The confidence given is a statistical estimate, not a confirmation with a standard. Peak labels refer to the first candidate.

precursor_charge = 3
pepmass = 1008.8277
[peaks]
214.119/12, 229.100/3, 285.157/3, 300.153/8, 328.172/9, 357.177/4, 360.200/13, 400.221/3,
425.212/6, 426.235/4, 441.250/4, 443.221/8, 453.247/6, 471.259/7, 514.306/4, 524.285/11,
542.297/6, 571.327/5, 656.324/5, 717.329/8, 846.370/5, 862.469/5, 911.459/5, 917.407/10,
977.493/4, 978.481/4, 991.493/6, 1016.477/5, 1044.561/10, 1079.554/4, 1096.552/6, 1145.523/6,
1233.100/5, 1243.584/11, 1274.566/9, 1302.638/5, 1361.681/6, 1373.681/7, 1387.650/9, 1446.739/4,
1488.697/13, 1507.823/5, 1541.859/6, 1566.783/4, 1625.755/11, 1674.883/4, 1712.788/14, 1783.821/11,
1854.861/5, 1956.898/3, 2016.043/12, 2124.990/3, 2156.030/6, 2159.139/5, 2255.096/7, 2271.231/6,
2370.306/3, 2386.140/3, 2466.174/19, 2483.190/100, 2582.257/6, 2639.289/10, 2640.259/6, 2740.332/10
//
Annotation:
* 214.119 = b3
* 229.100 = internal PM
* 285.157 = b4
* 328.172 = internal VPM
* 360.200 = y3
* 425.212 = b6-H2O
* 443.221 = b6
* 524.285 = b7-H2O
* 542.297 = b7
* 717.329 = y7
* 846.370 = y8
* 917.407 = y9
* 1016.477 = y10
* 1145.523 = y11
* 1233.100 = y24-H2O++
* 1274.566 = y12
* 1387.650 = y13
* 1488.697 = y14
* 1625.755 = y15
* 1712.788 = y16
* 1783.821 = y17
* 1854.861 = y18
* 2156.030 = y21
* 2255.096 = y22
* 2386.140 = y23
* 2466.174 = y24-NH3
* 2483.190 = y24
* 2582.257 = y25
* 2639.289 = y26
* 2740.332 = y27
ID: AAAATGVPMVLSTAASHTIEEVAEANGDGQR
Est. probability: 99%
Calculated mass: 3023.4618 Da
Error: -0.2 ppm
Cleavages seen: 21 of 30
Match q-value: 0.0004
Protein: Lactate 2-monooxygenase (SRIMR7_36960, A0ABY3ZBR5)
Protein positions: 120-150
Organism: Streptomyces rimosus
Precursor neutral mass: 3023.461 Da
Residues the ladder does not order: L11-T13, A25-D28, G29-R31

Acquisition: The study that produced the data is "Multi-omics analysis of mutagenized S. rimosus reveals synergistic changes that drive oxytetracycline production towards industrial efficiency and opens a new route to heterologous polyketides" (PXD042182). Material from Streptomyces rimosus subsp. rimosus was analysed. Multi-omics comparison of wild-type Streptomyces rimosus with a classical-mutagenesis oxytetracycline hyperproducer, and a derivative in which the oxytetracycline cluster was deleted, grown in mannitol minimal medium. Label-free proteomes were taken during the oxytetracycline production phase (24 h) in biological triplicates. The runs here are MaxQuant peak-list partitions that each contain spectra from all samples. Recorded for this sample: material: cells. Proteins were digested with trypsin. Source instrument: Q Exactive HF. These are deconvoluted peaks, so an ion of higher charge, the precursor included, can appear at its 1+ m/z.